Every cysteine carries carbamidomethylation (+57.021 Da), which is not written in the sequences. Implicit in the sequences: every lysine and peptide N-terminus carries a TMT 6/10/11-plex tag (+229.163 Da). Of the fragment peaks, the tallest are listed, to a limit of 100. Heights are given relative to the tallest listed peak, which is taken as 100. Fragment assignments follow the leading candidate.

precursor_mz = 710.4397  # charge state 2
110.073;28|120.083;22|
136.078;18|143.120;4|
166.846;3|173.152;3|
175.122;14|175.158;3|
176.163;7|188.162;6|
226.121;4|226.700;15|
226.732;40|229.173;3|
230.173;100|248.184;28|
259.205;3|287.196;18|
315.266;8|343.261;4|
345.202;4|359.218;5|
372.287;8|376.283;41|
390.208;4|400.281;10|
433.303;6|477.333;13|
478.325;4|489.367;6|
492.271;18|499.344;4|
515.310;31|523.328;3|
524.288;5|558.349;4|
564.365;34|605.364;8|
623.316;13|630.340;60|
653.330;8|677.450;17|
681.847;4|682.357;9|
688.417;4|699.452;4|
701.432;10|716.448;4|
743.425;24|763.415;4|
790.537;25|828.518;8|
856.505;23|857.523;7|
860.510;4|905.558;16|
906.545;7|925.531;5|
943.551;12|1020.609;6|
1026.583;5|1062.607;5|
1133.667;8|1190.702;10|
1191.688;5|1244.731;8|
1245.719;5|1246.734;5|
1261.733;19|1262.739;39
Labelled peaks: 376.283 y(1), 477.333 y(2), 564.365 y(3), 677.450 y(4), 790.537 y(5), 905.558 y(6), 1020.609 y(7), 1133.667 y(8), 287.196 b(1), 400.281 b(2), 515.310 b(3), 630.340 b(4), 743.425 b(5), 856.505 b(6), 943.551 b(7), 925.531 b(7)-18, 1026.583 b(8)-18, 259.205 a(1), 372.287 a(2), 828.518 a(6), 701.432 parent-18^2, 230.173 tag ion
Peptide matches:
#1 GLN[Deamidated]DLLSTK, confident
Modifications: deamidation on N3; Chemical formula: C57[13C]8H112N12[15N]2O20; Monoisotopic mass: 1418.8386 Da; Bonds covered: 8 of 8; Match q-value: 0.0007

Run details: Organism(s): Arabidopsis thaliana. Digestion protease: trypsin. Acquisition: HCD on Q Exactive.